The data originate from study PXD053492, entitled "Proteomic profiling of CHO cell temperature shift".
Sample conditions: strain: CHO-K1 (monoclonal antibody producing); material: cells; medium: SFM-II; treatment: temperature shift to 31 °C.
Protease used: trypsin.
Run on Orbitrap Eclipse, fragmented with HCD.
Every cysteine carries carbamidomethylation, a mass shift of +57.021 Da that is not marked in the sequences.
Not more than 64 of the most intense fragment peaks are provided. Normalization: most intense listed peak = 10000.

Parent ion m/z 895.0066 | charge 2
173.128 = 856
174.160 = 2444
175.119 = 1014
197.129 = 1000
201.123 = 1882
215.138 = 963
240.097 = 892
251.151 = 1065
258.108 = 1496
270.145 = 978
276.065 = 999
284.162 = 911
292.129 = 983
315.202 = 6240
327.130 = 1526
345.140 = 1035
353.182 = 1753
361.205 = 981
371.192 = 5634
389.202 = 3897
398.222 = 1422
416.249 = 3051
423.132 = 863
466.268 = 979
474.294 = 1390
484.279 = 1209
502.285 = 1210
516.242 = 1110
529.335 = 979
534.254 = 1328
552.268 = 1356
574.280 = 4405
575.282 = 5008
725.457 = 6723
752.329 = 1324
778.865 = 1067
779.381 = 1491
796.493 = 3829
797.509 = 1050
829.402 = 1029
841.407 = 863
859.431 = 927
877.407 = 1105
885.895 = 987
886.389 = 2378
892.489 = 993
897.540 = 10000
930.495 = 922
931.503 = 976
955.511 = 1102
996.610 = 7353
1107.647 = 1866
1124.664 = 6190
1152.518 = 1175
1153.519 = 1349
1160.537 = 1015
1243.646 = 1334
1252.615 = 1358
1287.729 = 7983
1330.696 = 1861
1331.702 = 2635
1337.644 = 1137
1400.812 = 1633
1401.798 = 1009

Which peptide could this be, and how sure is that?
ISSTLYQVTAPVLTPAK
Confidence: 99%

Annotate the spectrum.
- 173.13: a2
- 197.13: int PV
- 201.12: b2
- 215.14: int TL
- 270.15: b3-H2O
- 292.13: int YQ
- 315.20: y3
- 361.21: a4
- 371.19: b4-H2O
- 389.20: b4
- 416.25: y4
- 474.29: a5
- 484.28: b5-H2O
- 502.29: b5
- 529.34: y5
- 725.46: y7
- 796.49: y8
- 897.54: y9
- 996.61: y10
- 1107.65: y11-NH3
- 1124.66: y11
- 1243.65: b12-NH3
- 1287.73: y12
- 1400.81: y13